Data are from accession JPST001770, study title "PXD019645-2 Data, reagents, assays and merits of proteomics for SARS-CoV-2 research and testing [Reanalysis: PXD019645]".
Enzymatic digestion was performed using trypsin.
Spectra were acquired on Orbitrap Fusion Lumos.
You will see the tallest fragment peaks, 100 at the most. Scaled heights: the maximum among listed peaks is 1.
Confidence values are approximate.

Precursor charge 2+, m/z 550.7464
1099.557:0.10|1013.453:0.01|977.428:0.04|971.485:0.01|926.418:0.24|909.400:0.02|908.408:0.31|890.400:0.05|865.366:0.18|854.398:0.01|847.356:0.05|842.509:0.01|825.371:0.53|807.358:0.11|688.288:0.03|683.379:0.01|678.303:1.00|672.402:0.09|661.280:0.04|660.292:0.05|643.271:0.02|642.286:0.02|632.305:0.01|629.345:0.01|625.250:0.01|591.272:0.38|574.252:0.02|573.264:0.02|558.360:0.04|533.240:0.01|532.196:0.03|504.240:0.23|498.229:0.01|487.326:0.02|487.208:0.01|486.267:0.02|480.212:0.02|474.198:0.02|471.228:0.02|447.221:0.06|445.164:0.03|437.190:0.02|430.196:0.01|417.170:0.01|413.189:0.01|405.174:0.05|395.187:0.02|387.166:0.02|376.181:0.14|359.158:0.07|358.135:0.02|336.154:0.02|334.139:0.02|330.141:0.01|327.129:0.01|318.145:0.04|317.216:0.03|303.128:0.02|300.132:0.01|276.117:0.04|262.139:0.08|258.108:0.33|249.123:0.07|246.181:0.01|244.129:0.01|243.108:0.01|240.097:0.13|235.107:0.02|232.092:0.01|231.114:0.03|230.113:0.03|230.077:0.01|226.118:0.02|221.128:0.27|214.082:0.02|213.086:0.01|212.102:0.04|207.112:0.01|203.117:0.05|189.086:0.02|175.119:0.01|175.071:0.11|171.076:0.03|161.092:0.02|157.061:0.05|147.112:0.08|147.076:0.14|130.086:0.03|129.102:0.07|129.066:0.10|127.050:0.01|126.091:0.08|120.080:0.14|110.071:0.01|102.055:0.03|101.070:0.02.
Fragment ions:
  147.112 y1 +K
  262.139 y2 +D
  376.181 y3 +N
  447.221 y4 +A
  504.240 y5 +G
  591.272 y6 +S
  678.303 y7 +S
  825.371 y8 +F
  413.189 y8²⁺
  926.418 y9 +T
  1013.453 y10 +S
  175.071 b2 +SS
  276.117 b3 +T
  129.102 y1-H2O
  130.086 y1-NH3
  244.129 y2-H2O
  359.158 y3-NH3
  430.196 y4-NH3
  487.208 y5-NH3
  573.264 y6-H2O
  660.292 y7-H2O
  661.280 y7-NH3
  807.358 y8-H2O
  908.408 y9-H2O
  909.400 y9-NH3
  498.229 y10-H2O²⁺
  157.061 b2-H2O
  258.108 b3-H2O
  405.174 b4-H2O
  147.076 a2
  101.070 int. GA-CO
  129.066 int. GA
  161.092 int. ST-CO
  171.076 int. ST-H2O
  189.086 int. ST
  207.112 int. FS-CO
  214.082 int. SSG-H2O
  221.128 int. TF-CO
  230.077 int. ND
  231.114 int. TF-H2O
  232.092 int. SSG
  235.107 int. FS
  243.108 int. GAN
  249.123 int. TF
  303.128 int. SSGA
  318.145 int. STF-H2O
  330.141 int. SGAN
  336.154 int. STF
  358.135 int. GAND
  120.080 immonium F
Match: SSTFSSGANDK, 0.99
Mods: none
Chemical formula: C44H69N13O20
Calculated monoisotopic mass: 1099.4782 Da
Mass error: +0.1 ppm
Explained intensity: 78%
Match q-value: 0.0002
Order not shown by the fragments: none